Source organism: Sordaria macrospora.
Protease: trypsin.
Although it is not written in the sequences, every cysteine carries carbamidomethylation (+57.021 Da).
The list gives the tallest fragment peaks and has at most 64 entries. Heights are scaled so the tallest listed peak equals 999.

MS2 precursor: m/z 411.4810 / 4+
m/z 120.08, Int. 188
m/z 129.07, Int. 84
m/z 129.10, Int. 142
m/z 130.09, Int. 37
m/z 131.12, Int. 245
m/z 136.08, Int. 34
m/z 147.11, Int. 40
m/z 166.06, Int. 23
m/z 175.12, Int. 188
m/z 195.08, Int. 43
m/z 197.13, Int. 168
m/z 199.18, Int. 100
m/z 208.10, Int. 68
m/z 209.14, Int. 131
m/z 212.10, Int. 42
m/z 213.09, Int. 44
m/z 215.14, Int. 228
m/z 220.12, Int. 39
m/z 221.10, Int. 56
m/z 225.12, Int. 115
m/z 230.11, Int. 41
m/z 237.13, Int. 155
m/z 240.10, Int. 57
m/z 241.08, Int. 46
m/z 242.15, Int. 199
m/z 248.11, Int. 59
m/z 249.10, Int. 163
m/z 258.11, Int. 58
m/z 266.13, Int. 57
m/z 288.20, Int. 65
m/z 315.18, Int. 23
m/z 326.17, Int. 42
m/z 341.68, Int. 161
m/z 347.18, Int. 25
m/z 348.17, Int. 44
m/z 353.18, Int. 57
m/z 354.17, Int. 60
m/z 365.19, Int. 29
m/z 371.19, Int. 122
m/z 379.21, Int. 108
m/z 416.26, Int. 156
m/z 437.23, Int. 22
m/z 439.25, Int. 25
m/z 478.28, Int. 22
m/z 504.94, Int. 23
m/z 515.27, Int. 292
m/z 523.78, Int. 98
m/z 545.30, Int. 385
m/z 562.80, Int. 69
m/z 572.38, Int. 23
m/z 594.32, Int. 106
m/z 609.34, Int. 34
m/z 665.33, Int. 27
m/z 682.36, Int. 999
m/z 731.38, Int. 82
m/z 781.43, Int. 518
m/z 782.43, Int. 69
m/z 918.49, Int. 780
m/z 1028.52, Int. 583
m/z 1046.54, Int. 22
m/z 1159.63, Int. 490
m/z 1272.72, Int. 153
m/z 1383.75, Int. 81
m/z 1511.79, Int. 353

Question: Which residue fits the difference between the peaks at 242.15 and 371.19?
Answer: It works out to 129.04, which fits glutamate (E) (residue mass 129.04).

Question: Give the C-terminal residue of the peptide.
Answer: Arginine, i.e. R.

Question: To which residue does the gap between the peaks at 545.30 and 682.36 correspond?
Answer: The step is 137.06; histidine (H) has residue mass 137.06 and matches it.

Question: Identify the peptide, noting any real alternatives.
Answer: LQEIIQHVHEQLR
Reliability: almost certain, 99%

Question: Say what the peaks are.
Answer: 175.12 [y1], 209.14 [int HV-CO], 225.12 [b2-NH3], 230.11 [int QE-CO], 237.13 [int HV], 240.10 [int QE-H2O], 242.15 [b2], 258.11 [int QE], 266.13 [int QH], 288.20 [y2], 341.68 [y5²⁺], 353.18 [b3-H2O], 354.17 [b3-NH3], 365.19 [int QHV], 371.19 [b3], 379.21 [int IQH], 416.26 [y3], 478.28 [int IQHV], 515.27 [y8-NH3²⁺], 523.78 [y8²⁺], 545.30 [y4], 665.33 [y5-NH3], 682.36 [y5], 781.43 [y6], 918.49 [y7], 1046.54 [y8], 1159.63 [y9], 1272.72 [y10], 1383.75 [y11-H2O], 1511.79 [y12-H2O]